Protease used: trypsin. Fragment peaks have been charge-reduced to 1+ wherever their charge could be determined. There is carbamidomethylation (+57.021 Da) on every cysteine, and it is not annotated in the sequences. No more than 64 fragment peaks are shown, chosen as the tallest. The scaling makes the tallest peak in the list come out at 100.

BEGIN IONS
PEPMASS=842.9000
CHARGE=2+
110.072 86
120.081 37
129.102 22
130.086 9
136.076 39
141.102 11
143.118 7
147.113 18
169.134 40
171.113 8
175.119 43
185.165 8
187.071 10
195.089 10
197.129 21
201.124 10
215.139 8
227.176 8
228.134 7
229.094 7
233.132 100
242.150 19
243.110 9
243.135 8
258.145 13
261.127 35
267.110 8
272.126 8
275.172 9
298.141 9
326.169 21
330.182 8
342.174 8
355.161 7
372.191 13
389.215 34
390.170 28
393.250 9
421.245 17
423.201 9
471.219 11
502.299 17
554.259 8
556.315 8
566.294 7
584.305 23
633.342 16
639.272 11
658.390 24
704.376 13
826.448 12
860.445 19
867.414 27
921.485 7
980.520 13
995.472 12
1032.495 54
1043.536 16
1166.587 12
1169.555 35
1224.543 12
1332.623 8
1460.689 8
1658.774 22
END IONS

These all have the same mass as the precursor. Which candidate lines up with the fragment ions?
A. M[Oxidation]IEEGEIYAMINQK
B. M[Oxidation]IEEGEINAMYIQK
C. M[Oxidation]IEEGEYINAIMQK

A

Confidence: near certain
Explained peaks: 147.113 is y(1), 275.172 is y(2), 389.215 is y(3), 502.299 is y(4), 633.342 is y(5), 704.376 is y(6), 980.520 is y(8), 1166.587 is y(10), 261.127 is b(2), 390.170 is b(3), 129.102 is y(1)-H2O, 130.086 is y(1)-NH3, 258.145 is y(2)-NH3, 372.191 is y(3)-NH3, 197.129 is b(2)-CH4SO, 326.169 is b(3)-CH4SO, 233.132 is a(2), 136.076 is imm(Y)